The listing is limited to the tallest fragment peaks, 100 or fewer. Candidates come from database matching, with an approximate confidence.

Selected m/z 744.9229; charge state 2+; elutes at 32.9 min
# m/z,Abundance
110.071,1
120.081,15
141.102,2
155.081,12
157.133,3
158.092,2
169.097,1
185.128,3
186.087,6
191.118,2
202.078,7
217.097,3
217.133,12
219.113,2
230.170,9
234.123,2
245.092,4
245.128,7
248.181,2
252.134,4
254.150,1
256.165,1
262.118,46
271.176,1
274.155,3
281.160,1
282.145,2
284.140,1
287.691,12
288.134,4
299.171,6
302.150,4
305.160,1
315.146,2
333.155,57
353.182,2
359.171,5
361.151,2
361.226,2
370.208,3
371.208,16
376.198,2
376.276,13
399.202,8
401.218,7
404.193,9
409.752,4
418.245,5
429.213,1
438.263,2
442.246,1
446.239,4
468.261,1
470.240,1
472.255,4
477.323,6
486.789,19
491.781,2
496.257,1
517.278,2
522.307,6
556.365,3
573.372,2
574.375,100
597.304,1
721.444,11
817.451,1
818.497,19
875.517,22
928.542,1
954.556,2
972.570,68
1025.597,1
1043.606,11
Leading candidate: FNAIAPGPFPTK[+229.1629]
Chance of being right: 0.99
Other contenders: none found
Elemental formula: C69[13C]4H110N15[15N]O17
Calculated mass: 1487.8339 Da
Explained intensity: 83%
Bonds covered: 10 of 11
Matched peaks:
| m/z | ion |
|---|---|
| 376.276 | y1 |
| 477.323 | y2 |
| 574.375 | y3 |
| 721.444 | y4 |
| 818.497 | y5 |
| 875.517 | y6 |
| 438.263 | y6²⁺ |
| 972.570 | y7 |
| 486.789 | y7²⁺ |
| 1043.606 | y8 |
| 522.307 | y8²⁺ |
| 262.118 | b2 |
| 333.155 | b3 |
| 446.239 | b4 |
| 517.278 | b5 |
| 556.365 | y3-H2O |
| 954.556 | y7-H2O |
| 1025.597 | y8-H2O |
| 245.092 | b2-NH3 |
| 315.146 | b3-H2O |
| 429.213 | b4-NH3 |
| 597.304 | b6-NH3 |
| 234.123 | a2 |
| 305.160 | a3 |
| 418.245 | a4 |
| 141.102 | internal AP-CO |
| 155.081 | internal PG |
| 157.133 | internal AI-CO |
| 158.092 | internal NA-CO |
| 169.097 | internal AP |
| 185.128 | internal AI |
| 186.087 | internal NA |
| 217.133 | internal PF-CO |
| 245.128 | internal PF |
| 252.134 | internal PGP |
| 256.165 | internal AIA |
| 299.171 | internal NAI |
| 302.150 | internal GPF |
| 370.208 | internal NAIA |
| 399.202 | internal PGPF |
| 496.257 | internal PGPFP |
| 120.081 | Imm-F |
| 230.170 | intact tag |

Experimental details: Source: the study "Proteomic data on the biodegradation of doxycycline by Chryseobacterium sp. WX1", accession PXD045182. Biological source: Chryseobacterium sp. P567. Sample details: strain: WX1; material: cells; time: 24 h; medium: doxycycline degradation medium. Proteins were cut into peptides with trypsin. Mass spectrometer Orbitrap Exploris 480, fragmentation HCD.